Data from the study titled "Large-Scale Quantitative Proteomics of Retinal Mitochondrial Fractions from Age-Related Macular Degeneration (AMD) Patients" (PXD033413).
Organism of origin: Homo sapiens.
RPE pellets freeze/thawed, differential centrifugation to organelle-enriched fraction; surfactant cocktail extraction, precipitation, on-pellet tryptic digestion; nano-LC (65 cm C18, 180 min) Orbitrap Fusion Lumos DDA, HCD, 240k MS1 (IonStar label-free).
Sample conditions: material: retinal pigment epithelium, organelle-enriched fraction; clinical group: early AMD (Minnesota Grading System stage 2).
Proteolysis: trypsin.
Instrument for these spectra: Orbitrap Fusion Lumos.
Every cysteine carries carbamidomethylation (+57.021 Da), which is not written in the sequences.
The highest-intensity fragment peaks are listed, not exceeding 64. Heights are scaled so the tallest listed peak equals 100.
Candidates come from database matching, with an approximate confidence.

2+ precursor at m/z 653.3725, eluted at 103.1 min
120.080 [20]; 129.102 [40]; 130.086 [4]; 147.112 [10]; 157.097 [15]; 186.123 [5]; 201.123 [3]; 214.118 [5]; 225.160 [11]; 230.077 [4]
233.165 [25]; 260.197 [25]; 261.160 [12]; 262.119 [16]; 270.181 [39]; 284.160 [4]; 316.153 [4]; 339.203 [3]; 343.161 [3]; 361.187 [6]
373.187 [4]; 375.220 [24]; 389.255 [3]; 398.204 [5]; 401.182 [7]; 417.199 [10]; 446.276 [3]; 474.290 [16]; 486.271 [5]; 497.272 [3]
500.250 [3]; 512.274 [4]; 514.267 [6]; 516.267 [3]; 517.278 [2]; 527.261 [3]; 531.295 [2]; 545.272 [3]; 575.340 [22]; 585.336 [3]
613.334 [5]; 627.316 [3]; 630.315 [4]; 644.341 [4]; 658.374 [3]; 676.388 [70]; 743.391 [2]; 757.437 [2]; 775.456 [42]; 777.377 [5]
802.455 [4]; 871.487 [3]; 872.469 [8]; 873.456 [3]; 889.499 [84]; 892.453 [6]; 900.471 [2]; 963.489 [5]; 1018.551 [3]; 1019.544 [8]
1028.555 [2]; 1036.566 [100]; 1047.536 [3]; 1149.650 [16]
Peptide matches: {"GVIFNVTTVDLK": 0.99}
Error: -2.7 ppm
Bonds covered: 10 of 11
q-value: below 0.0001
Measured neutral mass: 1304.730 Da
Stretches of unproven order: G1-V2
Marked peaks:
120.080 [20] F immonium; 129.102 [40] a2; 130.086 [4] y1-NH3; 147.112 [10] y1; 157.097 [15] b2; 186.123 [5] internal NV-CO; 201.123 [3] internal VT; 214.118 [5] internal NV; 225.160 [11] none; 230.077 [4] none
233.165 [25] internal IF-CO; 260.197 [25] y2; 261.160 [12] internal IF; 262.119 [16] internal FN; 270.181 [39] b3; 284.160 [4] none; 316.153 [4] internal TVD; 339.203 [3] none; 343.161 [3] none; 361.187 [6] internal FNV
373.187 [4] none; 375.220 [24] y3; 389.255 [3] none; 398.204 [5] none; 401.182 [7] none; 417.199 [10] internal TTVD; 446.276 [3] none; 474.290 [16] y4; 486.271 [5] none; 497.272 [3] none
500.250 [3] none; 512.274 [4] none; 514.267 [6] b5-NH3; 516.267 [3] none; 517.278 [2] none; 527.261 [3] none; 531.295 [2] b5; 545.272 [3] none; 575.340 [22] y5; 585.336 [3] none
613.334 [5] b6-NH3; 627.316 [3] none; 630.315 [4] none; 644.341 [4] none; 658.374 [3] y6-H2O; 676.388 [70] y6; 743.391 [2] none; 757.437 [2] none; 775.456 [42] y7; 777.377 [5] none
802.455 [4] none; 871.487 [3] y8-H2O; 872.469 [8] y8-NH3; 873.456 [3] none; 889.499 [84] y8; 892.453 [6] none; 900.471 [2] none; 963.489 [5] none; 1018.551 [3] y9-H2O; 1019.544 [8] y9-NH3
1028.555 [2] none; 1036.566 [100] y9; 1047.536 [3] none; 1149.650 [16] y10